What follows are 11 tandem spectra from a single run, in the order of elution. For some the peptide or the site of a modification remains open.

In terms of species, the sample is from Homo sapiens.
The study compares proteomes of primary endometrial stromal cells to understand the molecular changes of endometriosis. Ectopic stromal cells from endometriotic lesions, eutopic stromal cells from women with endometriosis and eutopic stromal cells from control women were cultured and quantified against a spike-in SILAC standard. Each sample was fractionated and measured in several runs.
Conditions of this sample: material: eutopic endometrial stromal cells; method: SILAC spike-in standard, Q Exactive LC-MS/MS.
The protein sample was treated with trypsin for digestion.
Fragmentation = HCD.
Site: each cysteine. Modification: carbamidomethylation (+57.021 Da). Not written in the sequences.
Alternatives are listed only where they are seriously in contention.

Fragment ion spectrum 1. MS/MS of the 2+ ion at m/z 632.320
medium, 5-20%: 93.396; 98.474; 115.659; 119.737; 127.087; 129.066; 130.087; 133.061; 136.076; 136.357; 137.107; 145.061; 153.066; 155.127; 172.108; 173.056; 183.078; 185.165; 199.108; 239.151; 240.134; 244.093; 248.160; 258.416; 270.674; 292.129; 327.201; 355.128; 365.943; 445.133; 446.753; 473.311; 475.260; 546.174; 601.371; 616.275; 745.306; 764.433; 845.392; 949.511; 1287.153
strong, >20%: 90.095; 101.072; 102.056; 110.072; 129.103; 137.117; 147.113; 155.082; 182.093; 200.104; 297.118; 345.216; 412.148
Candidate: QAN[Deamidated]GGAYQKPTK (0.99)
Chemical formula: C54H86N16O19
Calculated mass: 1262.6255 Da
Intensity explained: 58%
Cleavages seen: 9 of 11
Source protein: Syndecan-1 (SDC1, P18827)
Precursor neutral mass: 1262.625 Da
Order taken from the database: Q1-A2, G5-A6
Ion assignments: 147.113 y1 +K; 248.160 y2 +T; 345.216 y3 +P; 473.311 y4 +K; 601.371 y5 +Q; 764.433 y6 +Y; 446.753 y8++ +GA; 949.511 y9 +G; 475.260 y9++; 200.104 b2 +QA; 129.103 y1-H2O; 130.087 y1-NH3; 327.201 y3-H2O; 182.093 b2-H2O; 183.078 b2-NH3; 297.118 b3-H2O; 355.128 b4-NH3; 412.148 b5-NH3; 101.072 a1; 172.108 a2; 129.066 GA internal; 145.061 N[Deamidated]G-CO internal; 173.056 N[Deamidated]G internal; 199.108 PT internal; 244.093 AN[Deamidated]G internal; 292.129 YQ internal; 136.076 immonium Y

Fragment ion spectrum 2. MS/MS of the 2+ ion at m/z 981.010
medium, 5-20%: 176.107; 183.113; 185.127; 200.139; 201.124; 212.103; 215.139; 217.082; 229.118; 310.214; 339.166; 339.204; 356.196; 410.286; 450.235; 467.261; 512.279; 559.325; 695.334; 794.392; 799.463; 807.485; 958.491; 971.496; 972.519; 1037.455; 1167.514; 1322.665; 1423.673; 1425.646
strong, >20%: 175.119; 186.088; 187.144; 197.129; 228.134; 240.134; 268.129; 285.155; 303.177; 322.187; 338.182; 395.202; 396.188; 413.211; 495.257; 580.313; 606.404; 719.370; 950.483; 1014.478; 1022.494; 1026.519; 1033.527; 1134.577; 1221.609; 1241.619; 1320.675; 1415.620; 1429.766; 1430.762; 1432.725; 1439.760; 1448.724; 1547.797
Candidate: QGVQVQVSTSNISSLEGAR selected as M+1 (0.90)
Chemical formula: C80H138N26O31
Calculated mass: 1959.0021 Da
Intensity explained: 47%
Cleavages seen: 11 of 18
Source protein: Fatty acid synthase (FASN, P49327)
Precursor neutral mass: 1960.005 Da (M+1 peak)
Order taken from the database: Q1-G2, S10-I12, S13-E16, G17-A18
Ion assignments: 175.119 y1 +R; 303.177 y3 +GA; 719.370 y7; 1033.527 y10 +SNI; 1134.577 y11 +T; 1221.609 y12 +S; 1320.675 y13 +V; 1448.724 y14 +Q; 1547.797 y15 +V; 186.088 b2 +QG; 285.155 b3 +V; 413.211 b4 +Q; 512.279 b5 +V; 268.129 b3-NH3; 395.202 b4-H2O; 396.188 b4-NH3; 495.257 b5-NH3; 971.496 precursor-H2O++; 183.113 IS-H2O internal; 200.139 VQ-CO internal; 201.124 IS internal; 228.134 VQ internal

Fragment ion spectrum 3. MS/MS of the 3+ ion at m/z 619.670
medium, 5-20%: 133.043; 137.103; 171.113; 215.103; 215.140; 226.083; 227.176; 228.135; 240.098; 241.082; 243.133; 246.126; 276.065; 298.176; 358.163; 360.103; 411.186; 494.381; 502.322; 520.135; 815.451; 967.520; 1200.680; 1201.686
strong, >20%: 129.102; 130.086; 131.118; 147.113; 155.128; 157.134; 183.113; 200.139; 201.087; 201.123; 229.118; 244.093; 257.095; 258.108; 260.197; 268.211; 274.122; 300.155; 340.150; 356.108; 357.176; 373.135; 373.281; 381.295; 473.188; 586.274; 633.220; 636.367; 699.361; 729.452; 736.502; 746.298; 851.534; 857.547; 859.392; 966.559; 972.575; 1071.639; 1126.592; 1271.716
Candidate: LDQEVAEVDKNIELLK selected as M+1 (0.75); alternatively LDQ[Deamidated]EVAEVDKNIELLK (0.15)
A deamidated peptide is hard to tell from a heavier isotope of the unmodified one.
Source protein: Tumor susceptibility gene 101 protein (TSG101, Q99816)
Precursor neutral mass: 1855.988 Da (M+1 peak)
Ion assignments for the first candidate: 147.113 y1 +K; 260.197 y2 +L; 373.281 y3 +L; 502.322 y4 +E; 729.452 y6 +NI; 857.547 y7 +K; 972.575 y8 +D; 1071.639 y9 +V; 1200.680 y10 +E; 1271.716 y11 +A; 636.367 y11++; 229.118 b2 +LD; 357.176 b3 +Q; 129.102 y1-H2O; 130.086 y1-NH3; 340.150 b3-NH3; 201.123 a2; 300.155 EVA internal; 373.135 DQE internal; 1201.686 y10 isotope

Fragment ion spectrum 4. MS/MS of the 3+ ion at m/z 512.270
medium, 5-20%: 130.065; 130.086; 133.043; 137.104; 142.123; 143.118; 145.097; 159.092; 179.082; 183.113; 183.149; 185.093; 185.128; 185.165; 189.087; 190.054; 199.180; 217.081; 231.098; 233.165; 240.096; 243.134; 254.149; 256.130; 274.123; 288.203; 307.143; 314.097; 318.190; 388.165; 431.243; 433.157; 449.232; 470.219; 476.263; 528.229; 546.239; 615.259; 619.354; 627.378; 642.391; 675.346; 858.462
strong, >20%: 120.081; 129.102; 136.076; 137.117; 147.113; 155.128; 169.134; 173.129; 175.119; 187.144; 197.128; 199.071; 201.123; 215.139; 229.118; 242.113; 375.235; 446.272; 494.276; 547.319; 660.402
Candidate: ITESDLSQ[Deamidated]LTASIR (0.80); alternatively ITESDLSQLTASIR selected as M+1 (0.15)
A deamidated peptide is hard to tell from a heavier isotope of the unmodified one.
Source protein: Filamin-C (FLNC, Q14315)
Precursor neutral mass: 1533.788 Da
Ion assignments for the first candidate: 175.119 y1 +R; 288.203 y2 +I; 375.235 y3 +S; 446.272 y4 +A; 547.319 y5 +T; 660.402 y6 +L; 215.139 b2 +IT; 546.239 b5 +ESD; 642.391 y6-H2O; 858.462 y8-H2O; 197.128 b2-H2O; 528.229 b5-H2O; 187.144 a2; 433.157 TESD internal

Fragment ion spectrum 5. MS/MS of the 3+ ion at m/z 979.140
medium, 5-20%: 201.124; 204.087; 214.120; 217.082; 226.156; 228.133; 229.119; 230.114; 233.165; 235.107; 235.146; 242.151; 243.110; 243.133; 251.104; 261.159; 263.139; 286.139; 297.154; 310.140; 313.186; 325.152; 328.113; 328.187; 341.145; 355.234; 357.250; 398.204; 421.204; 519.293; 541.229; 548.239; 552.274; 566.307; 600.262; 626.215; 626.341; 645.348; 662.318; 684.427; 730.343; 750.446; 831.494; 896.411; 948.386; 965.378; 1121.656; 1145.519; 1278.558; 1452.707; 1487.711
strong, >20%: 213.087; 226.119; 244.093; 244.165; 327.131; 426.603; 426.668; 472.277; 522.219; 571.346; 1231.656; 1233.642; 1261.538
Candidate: QGKPQSATDYSDPDNVDDGLFIVDIPK selected as M+1 (0.85)
Chemical formula: C128H196N32O47
Calculated mass: 2933.3931 Da
Intensity explained: 41%
Cleavages seen: 8 of 26
Source protein: Transport and Golgi organization protein 1 homolog (MIA3, Q5JRA6)
Precursor neutral mass: 2934.398 Da (M+1 peak)
Order taken from the database: Q1-D12, P13-V16, D17-L20, P26-K27
Ion assignments: 244.165 y2 +PK; 357.250 y3 +I; 472.277 y4 +D; 571.346 y5 +V; 684.427 y6 +I; 831.494 y7 +F; 1231.656 y11; 1278.558 b12; 226.156 y2-H2O; 297.154 b3-NH3; 896.411 b9-NH3; 1145.519 b11-H2O; 1261.538 b12-NH3; 286.139 DGL internal; 327.131 PDN internal; 328.113 DPD internal; 328.187 IVD internal; 541.229 PDNVD internal; 600.262 PQSATD internal

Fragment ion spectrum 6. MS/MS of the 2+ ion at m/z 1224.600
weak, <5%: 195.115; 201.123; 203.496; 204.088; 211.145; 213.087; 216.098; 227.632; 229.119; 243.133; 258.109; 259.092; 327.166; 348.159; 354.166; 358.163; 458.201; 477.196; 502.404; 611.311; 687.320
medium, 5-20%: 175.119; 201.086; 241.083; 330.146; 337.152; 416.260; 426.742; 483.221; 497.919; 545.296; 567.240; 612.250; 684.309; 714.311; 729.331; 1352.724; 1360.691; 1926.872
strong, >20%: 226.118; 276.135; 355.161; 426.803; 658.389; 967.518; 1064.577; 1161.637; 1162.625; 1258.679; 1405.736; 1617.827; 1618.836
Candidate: EAFQPQEPDFPPPPPDLEQLR selected as M+1 (0.85)
Chemical formula: C112H163N27O35
Calculated mass: 2446.1805 Da
Intensity explained: 77%
Cleavages seen: 12 of 20
Source protein: Vinculin (VCL, P18206)
Precursor neutral mass: 2447.185 Da (M+1 peak)
Order taken from the database: E1-A2, Q4-E7, P8-D9, P14-D16, Q19-L20
Ion assignments: 175.119 y1 +R; 416.260 y3 +QL; 545.296 y4 +E; 658.389 y5 +L; 967.518 y8 +PPD; 1064.577 y9 +P; 1161.637 y10 +P; 1258.679 y11 +P; 1405.736 y12 +F; 1617.827 y14 +PD; 201.086 b2 +EA; 348.159 b3 +F; 330.146 b3-H2O; 458.201 b4-H2O; 684.309 b6-NH3; 195.115 PP internal; 201.123 DL-CO internal; 213.087 PD internal; 226.118 QP internal; 229.119 DL internal; 243.133 LE internal; 258.109 QE internal; 276.135 FQ internal; 337.152 PQE-H2O internal; 355.161 PQE internal; 358.163 DLE internal; 483.221 QPQE internal; 567.240 PQEPD internal; 714.311 PQEPDF internal; 1618.836 y14 isotope

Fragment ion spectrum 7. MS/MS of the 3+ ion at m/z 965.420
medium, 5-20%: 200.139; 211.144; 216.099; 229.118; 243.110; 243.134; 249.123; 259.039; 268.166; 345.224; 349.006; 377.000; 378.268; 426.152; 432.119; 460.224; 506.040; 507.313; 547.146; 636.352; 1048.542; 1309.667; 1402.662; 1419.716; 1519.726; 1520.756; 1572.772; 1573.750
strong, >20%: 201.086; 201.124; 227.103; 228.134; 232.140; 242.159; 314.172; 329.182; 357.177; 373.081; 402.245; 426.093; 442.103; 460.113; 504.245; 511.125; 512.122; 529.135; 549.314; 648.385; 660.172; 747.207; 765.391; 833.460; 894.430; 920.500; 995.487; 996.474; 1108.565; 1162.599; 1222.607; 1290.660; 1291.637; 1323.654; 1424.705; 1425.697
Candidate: CDNSSMSLQMGYTQ[Deamidated]GANQSGQVFGLGR (0.55); alternatively CDN[Deamidated]SSMSLQMGYTQGANQSGQVFGLGR (0.15); alternatively CDNSSMSLQ[Deamidated]MGYTQGANQSGQVFGLGR (0.10)
Too few site-determining ions to place the modification firmly.
Source protein: Calponin-2 (CNN2, Q99439)
Precursor neutral mass: 2893.238 Da
Ion assignments for the first candidate: 232.140 y2 +GR; 345.224 y3 +L; 402.245 y4 +G; 549.314 y5 +F; 648.385 y6 +V; 833.460 y8 +GQ; 920.500 y9 +S; 1048.542 y10 +Q; 1162.599 y11 +N; 1290.660 y13 +GA; 1419.716 y14 +Q[Deamidated]; 1520.756 y15 +T; 1402.662 y14-NH3; 373.081 b3-NH3; 460.113 b4-NH3; 547.146 b5-NH3; 228.134 GLG internal; 243.110 GAN internal; 329.182 SLQ internal; 460.224 MSLQ internal

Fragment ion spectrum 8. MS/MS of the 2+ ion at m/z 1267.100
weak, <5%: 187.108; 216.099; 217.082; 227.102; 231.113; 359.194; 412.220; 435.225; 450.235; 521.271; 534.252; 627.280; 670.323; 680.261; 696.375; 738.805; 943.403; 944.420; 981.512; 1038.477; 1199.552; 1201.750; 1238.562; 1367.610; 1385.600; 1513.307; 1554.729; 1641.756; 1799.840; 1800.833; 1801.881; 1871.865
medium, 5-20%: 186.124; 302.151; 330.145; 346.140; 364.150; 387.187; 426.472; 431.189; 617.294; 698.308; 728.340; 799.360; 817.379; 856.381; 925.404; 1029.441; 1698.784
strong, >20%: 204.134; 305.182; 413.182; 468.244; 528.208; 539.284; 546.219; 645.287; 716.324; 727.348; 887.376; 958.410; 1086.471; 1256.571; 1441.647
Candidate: QAFTDVATGSLGQGLGAACGMAYTGK selected as M+1 (0.70); alternatively Q[Deamidated]AFTDVATGSLGQGLGAACGMAYTGK (0.20)
A deamidated peptide is hard to tell from a heavier isotope of the unmodified one.
Source protein: Transketolase (TKT, P29401)
Precursor neutral mass: 2532.185 Da (M+1 peak)
Ion assignments for the first candidate: 204.134 y2 +GK; 305.182 y3 +T; 468.244 y4 +Y; 539.284 y5 +A; 670.323 y6 +M; 727.348 y7 +G; 887.376 y8 +C; 958.410 y9 +A; 1029.441 y10 +A; 1086.471 y11 +G; 1199.552 y12 +L; 1256.571 y13 +G; 1441.647 y15 +GQ; 1554.729 y16 +L; 1641.756 y17 +S; 1698.784 y18 +G; 1799.840 y19 +T; 186.124 y2-H2O; 187.108 y2-NH3; 450.235 y4-H2O; 521.271 y5-H2O; 1238.562 y13-H2O; 1367.610 y14-NH3; 330.145 b3-NH3; 431.189 b4-NH3; 546.219 b5-NH3; 645.287 b6-NH3; 716.324 b7-NH3; 817.379 b8-NH3; 217.082 TD internal; 346.140 FTD-H2O internal; 359.194 TGSL internal; 364.150 FTD internal; 387.187 TDVA internal; 1800.833 y19 isotope

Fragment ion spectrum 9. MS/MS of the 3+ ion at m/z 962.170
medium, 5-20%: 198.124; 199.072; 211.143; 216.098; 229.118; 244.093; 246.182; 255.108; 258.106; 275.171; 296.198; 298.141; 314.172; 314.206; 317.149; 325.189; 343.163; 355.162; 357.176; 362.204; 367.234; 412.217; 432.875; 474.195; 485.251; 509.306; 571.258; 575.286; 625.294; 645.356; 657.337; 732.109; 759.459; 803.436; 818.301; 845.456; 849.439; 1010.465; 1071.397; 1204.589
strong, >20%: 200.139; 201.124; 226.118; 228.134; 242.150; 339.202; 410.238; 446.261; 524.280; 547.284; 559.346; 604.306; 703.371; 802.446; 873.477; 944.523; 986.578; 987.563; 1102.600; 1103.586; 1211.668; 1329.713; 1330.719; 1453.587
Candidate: LQDAFSAIGQNADLDLPQIAVVGGQSAGK selected as M+1 (0.85)
Chemical formula: C125H203N35O43
Calculated mass: 2882.4774 Da
Intensity explained: 39%
Cleavages seen: 12 of 28
Source protein: Dynamin-1 (DNM1, Q05193)
Precursor neutral mass: 2883.488 Da (M+1 peak)
Order taken from the database: L1-Q2, A4-F5, S6-L16, P17-Q18, G24-Q25, A27-K29
Ion assignments: 275.171 y3 +AGK; 362.204 y4 +S; 547.284 y6 +GQ; 604.306 y7 +G; 703.371 y8 +V; 802.446 y9 +V; 873.477 y10 +A; 986.578 y11 +I; 1211.668 y13 +PQ; 242.150 b2 +LQ; 357.176 b3 +D; 575.286 b5 +AF; 1102.600 y23-H2O++; 216.098 SAG internal; 339.202 LPQ internal; 410.238 PQIA internal; 509.306 PQIAV internal

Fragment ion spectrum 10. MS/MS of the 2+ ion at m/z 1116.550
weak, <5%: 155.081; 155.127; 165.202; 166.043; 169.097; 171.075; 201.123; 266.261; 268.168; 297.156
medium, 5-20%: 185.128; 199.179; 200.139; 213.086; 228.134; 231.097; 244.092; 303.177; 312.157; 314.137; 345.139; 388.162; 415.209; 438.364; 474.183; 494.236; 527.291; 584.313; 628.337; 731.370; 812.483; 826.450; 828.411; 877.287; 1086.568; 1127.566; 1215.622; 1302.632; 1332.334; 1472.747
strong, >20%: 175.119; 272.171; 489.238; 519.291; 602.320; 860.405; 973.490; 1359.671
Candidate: IATETDQIGSEIIEELGEQR selected as M+1 (0.55); alternatively IATETDQ[Deamidated]IGSEIIEELGEQR (0.30)
A deamidated peptide is hard to tell from a heavier isotope of the unmodified one.
Source protein: Vesicle transport through interaction with t-SNAREs homolog 1B (VTI1B, Q9UEU0)
Precursor neutral mass: 2231.085 Da (M+1 peak)
Ion assignments for the first candidate: 175.119 y1 +R; 303.177 y2 +Q; 489.238 y4 +GE; 602.320 y5 +L; 731.370 y6 +E; 860.405 y7 +E; 973.490 y8 +I; 1086.568 y9 +I; 1215.622 y10 +E; 1302.632 y11 +S; 1359.671 y12 +G; 1472.747 y13 +I; 185.128 b2 +IA; 584.313 y5-H2O; 268.168 b3-H2O; 213.086 TE-H2O internal; 231.097 TE internal; 244.092 DQ internal; 345.139 TDQ internal; 474.183 ETDQ internal

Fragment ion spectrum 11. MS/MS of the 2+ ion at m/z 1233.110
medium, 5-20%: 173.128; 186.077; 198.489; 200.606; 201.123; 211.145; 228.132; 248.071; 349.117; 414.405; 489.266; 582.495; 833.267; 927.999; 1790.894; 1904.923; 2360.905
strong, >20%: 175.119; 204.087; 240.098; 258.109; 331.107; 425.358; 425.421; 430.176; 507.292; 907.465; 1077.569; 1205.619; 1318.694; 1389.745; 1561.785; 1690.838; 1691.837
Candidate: SCTVLNVEGDALGAGLLQNYVDR selected as M+1 (0.50); alternatively SCTVLN[Deamidated]VEGDALGAGLLQNYVDR (0.40)
A deamidated peptide is hard to tell from a heavier isotope of the unmodified one.
Source protein: Neutral amino acid transporter B(0) (SLC1A5, Q15758)
Precursor neutral mass: 2464.205 Da (M+1 peak)
Ion assignments for the first candidate: 175.119 y1 +R; 907.465 y7; 1077.569 y9 +GL; 1205.619 y11 +GA; 1318.694 y12 +L; 1389.745 y13 +A; 1561.785 y15 +GD; 1690.838 y16 +E; 248.071 b2 +SC; 349.117 b3 +T; 331.107 b3-H2O; 430.176 b4-H2O; 173.128 TV-CO internal; 201.123 TV internal; 228.132 LN internal; 1691.837 y16 isotope